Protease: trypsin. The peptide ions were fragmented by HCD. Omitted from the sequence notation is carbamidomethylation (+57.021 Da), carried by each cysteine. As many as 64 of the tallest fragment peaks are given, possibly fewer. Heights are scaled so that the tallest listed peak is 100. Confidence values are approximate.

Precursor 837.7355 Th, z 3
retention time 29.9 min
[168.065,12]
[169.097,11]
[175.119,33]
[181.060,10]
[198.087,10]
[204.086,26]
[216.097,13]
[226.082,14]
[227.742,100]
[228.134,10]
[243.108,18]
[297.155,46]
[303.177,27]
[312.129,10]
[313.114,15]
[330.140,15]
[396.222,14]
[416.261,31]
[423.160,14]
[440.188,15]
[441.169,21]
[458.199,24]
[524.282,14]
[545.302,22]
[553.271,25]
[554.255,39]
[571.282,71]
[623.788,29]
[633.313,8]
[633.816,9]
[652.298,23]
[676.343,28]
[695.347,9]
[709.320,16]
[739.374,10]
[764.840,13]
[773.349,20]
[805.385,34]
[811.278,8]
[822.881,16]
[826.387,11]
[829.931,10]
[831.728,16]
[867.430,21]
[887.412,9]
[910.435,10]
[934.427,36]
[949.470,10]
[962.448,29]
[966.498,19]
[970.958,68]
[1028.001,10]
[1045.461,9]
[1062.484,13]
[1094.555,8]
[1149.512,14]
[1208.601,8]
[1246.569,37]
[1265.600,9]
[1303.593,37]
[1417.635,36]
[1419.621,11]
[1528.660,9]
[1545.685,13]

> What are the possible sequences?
{"QNSQLPAQVQNGPSQEEMEIQR": "99%"}

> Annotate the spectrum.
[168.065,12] ?
[169.097,11] internal PA
[175.119,33] y1
[181.060,10] ?
[198.087,10] internal SQ-H2O
[204.086,26] ?
[216.097,13] internal SQ
[226.082,14] b2-NH3
[227.742,100] ?
[228.134,10] internal QV
[243.108,18] b2
[297.155,46] internal PAQ
[303.177,27] y2
[312.129,10] b3-H2O
[313.114,15] b3-NH3
[330.140,15] b3
[396.222,14] internal PAQV
[416.261,31] y3
[423.160,14] ?
[440.188,15] b4-H2O
[441.169,21] b4-NH3
[458.199,24] b4
[524.282,14] internal PAQVQ
[545.302,22] y4
[553.271,25] b5-H2O
[554.255,39] b5-NH3
[571.282,71] b5
[623.788,29] y10++
[633.313,8] ?
[633.816,9] ?
[652.298,23] y11++
[676.343,28] y5
[695.347,9] ?
[709.320,16] y12++
[739.374,10] b7
[764.840,13] y13-NH3++
[773.349,20] y13++
[805.385,34] y6
[811.278,8] ?
[822.881,16] y14++
[826.387,11] ?
[829.931,10] ?
[831.728,16] prec-H2O+++
[867.430,21] b8
[887.412,9] ?
[910.435,10] ?
[934.427,36] y7
[949.470,10] b9-NH3
[962.448,29] y17-NH3++
[966.498,19] b9
[970.958,68] y17++
[1028.001,10] ?
[1045.461,9] y8-NH3
[1062.484,13] y8
[1094.555,8] b10
[1149.512,14] y9
[1208.601,8] b11
[1246.569,37] y10
[1265.600,9] ?
[1303.593,37] y11
[1417.635,36] y12
[1419.621,11] ?
[1528.660,9] y13-NH3
[1545.685,13] y13